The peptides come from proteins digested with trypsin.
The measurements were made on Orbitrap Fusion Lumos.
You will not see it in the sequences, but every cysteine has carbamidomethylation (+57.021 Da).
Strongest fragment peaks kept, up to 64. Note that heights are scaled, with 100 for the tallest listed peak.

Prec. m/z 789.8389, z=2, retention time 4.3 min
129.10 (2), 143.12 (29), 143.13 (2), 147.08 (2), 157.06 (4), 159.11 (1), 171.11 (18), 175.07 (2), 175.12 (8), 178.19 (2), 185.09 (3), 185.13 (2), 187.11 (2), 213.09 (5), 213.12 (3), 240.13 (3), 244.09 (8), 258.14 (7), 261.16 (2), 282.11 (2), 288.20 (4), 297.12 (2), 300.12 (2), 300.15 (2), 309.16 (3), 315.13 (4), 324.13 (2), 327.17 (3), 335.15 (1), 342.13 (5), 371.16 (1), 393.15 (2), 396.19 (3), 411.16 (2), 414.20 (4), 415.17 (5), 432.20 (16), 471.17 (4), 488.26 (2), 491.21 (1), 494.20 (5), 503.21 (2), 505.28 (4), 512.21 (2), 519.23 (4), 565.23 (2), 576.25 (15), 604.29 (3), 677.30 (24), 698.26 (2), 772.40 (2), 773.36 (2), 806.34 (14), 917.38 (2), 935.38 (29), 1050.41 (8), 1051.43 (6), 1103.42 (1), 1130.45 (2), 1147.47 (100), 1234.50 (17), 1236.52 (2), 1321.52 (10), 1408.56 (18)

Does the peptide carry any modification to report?
No, none.

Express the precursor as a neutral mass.
The expression (m/z − 1.00728) × 2 evaluates to 1577.663 Da.

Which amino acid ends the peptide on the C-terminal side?
R, arginine.

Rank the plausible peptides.
AVSSSPDEETGSPCR
Reliability: 0.99

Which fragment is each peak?
y1+ 175.12
y2+ 335.15
y4+ 519.23
y5+ 576.25
y6+ 677.30
y7+ 806.34
y8+ 935.38
y9+ 1050.41
y11+ 1234.50
y12+ 1321.52
y13+ 1408.56
b2+ 171.11
b3+ 258.14
b5+ 432.20
b12+ 1147.47
y3-NH3+ 415.17
y8-H2O+ 917.38
y10-NH3+ 1130.45
y10-H2O++ 565.23
b3-H2O+ 240.13
b4-H2O+ 327.17
b5-H2O+ 414.20
a2+ 143.12
internal-SS-CO 147.08
internal-SS-H2O 157.06
internal-VS-CO 159.11
internal-SS 175.07
internal-SP 185.09
internal-VS 187.11
internal-PD 213.09
internal-SPD-H2O 282.11
internal-SPD 300.12
internal-PDE 342.13
internal-PDEE 471.17

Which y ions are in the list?
y1, y2, y4, y5, y6, y7, y8, y9, y11, y12 and y13.